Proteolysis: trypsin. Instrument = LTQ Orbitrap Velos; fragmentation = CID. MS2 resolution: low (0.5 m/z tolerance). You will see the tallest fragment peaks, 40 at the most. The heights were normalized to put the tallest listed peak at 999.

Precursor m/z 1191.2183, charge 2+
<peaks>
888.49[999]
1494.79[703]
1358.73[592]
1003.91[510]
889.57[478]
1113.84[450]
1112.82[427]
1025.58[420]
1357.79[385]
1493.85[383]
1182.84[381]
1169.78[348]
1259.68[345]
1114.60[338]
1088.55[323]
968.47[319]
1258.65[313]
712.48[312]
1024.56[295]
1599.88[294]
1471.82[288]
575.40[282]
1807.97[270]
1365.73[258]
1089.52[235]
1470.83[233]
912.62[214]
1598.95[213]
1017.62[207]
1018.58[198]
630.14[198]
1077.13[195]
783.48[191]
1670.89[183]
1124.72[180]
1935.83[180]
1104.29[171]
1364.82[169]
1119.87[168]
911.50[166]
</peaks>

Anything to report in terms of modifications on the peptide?
Yes, specifically a TMT 6/10/11-plex tag on the N-terminus, a TMT 6/10/11-plex tag on K2 and a TMT 6/10/11-plex tag on K16.

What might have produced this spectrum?
(+229.16)-SK(+229.16)VDEAVAVLQAHQAK(+229.16) (high, 99%)

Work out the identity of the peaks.
575.40	y3
630.14	b8(2+)
712.48	y4
783.48	y5
888.49	b4
889.57	b4 13C
911.50	y6
1017.62	b5
1024.56	y7
1088.55	b6
1089.52	b6 13C
1258.65	b8
1357.79	b9
1364.82	y11
1470.83	b10
1493.85	y12
1598.95	b11

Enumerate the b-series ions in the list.
b4, b5, b6, b8, b9, b10 and b11.

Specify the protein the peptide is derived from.
Polyadenylate-binding protein 1 (Pabpc1, P29341), residues 605 to 620.